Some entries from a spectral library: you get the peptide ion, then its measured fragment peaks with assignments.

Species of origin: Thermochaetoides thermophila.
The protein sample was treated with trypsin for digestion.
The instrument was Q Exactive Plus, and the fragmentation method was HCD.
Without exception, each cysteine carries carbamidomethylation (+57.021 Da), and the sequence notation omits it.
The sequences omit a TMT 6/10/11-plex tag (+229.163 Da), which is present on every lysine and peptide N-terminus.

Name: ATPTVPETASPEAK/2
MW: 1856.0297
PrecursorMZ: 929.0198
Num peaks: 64
103.224 3
103.228 3
103.279 3
103.284 3
173.149 2
173.467 33
227.101 3 int(PE)
230.169 24 tag ion
248.179 3
273.211 7 a1
301.206 21 b1
358.228 6
374.259 9 a2
376.274 13 y1
384.243 2 b2-H2O
392.220 3
401.251 4
402.253 41 b2
447.312 14 y2
486.220 2 int(PETAS)
556.330 2
572.360 5 a4
582.340 4 b4-H2O
600.354 29 b4
627.400 3
655.396 5 y4-H2O
671.428 27 a5
673.407 36 y4
681.411 6 b5-H2O
699.422 52 b5
728.400 3 y12²⁺
734.268 3
760.437 16 y5
783.351 3
831.477 7 y6
835.434 2
899.400 3
907.005 9
920.016 14 prec-H2O²⁺
921.380 3
925.517 5 b7
932.526 9 y7
1004.500 3
1026.565 5 b8
1061.565 5 y8
1097.601 5 b9
1114.596 2
1140.615 5 y9-H2O
1157.618 5
1158.617 100 y9
1184.633 8 b10
1257.685 7 y10
1358.733 4 y11
1410.732 4 b12
1437.770 2 y12-H2O
1438.788 2
1455.782 27 y12
1481.745 3
1556.835 5 y13
1628.877 2
1656.892 2
1682.899 2
1699.921 8
1700.912 9
Match confidence: 99%

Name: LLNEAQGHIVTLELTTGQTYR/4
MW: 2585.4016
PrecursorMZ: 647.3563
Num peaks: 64
110.071 13 imm(H)
136.075 5 imm(Y)
173.463 7
173.473 4
175.118 10 y1
185.092 8
187.144 4 int(TL-CO)
197.128 5 int(TL-H2O)
215.138 8 int(TL)
230.170 7 tag ion
243.133 4 int(LE)
248.180 5
287.133 4 int(TGQ)
338.181 7 y2
363.181 4 y6²⁺
376.275 9
395.695 8
439.229 14 y3
532.805 31
546.802 82 b8²⁺
567.287 17 y4
570.380 6 b3
589.346 11
603.344 62 b9²⁺
607.281 5 y5-NH3
624.308 81 y5
626.335 12
637.385 5
638.600 4
638.888 5
643.359 5
652.878 61 b10²⁺
681.391 7
693.896 5
694.397 100 b11-H2O²⁺
699.423 13 b4
703.402 52 b11²⁺
707.340 4 y6-H2O
725.356 74 y6
745.947 6
748.390 4
750.939 25 b12-H2O²⁺
759.945 18 b12²⁺
766.432 5
770.459 11 b5
790.383 18
810.466 7
815.463 5 b13-H2O²⁺
823.968 5
824.465 85 b13²⁺
826.403 60 y7
848.468 4
875.441 7
881.008 7 b14²⁺
881.508 9 b14²⁺ iso1
898.518 11 b6
921.474 4 y8-H2O
922.537 4
923.029 6
939.488 12 y8
950.440 5
955.539 22 b7
1025.451 4
1092.595 7 b8
Match confidence: 99%

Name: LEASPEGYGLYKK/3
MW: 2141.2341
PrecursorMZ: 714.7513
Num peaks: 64
110.071 3
136.075 6 imm(Y)
158.136 3
173.469 6
175.119 5
176.159 4
188.159 2
212.103 2
230.170 35 tag ion
248.180 8
301.207 5
315.258 7 a1
343.253 12 b1
365.741 2
376.275 12 y1
444.301 4 a2
448.801 4 y3²⁺
471.289 50
471.790 50
505.344 3 y4²⁺
533.855 5 y5²⁺
543.334 12 b3
607.333 5
615.387 2 y6²⁺
630.365 18 b4
643.896 13 y7²⁺
672.377 3
693.412 5
693.962 13
706.404 2
706.955 4
708.746 7 prec-H2O³⁺
729.397 6
733.535 5 y2
735.421 2
756.944 20 y9²⁺
785.453 2
800.461 13 y10²⁺
835.978 11 y11²⁺
842.478 5
856.460 6 b6
883.988 5 b12²⁺
892.993 4
896.596 7 y3
899.981 2
900.499 14 y12²⁺
909.572 3
910.495 4
913.484 7 b7
941.573 5
957.041 11
984.051 7
992.047 3
992.559 37
993.060 100
1066.701 5 y5
1076.544 3 b8
1128.639 9
1133.564 4 b9
1199.635 10
1200.637 18
1273.727 3
1355.752 3
1356.752 3
Match confidence: 99%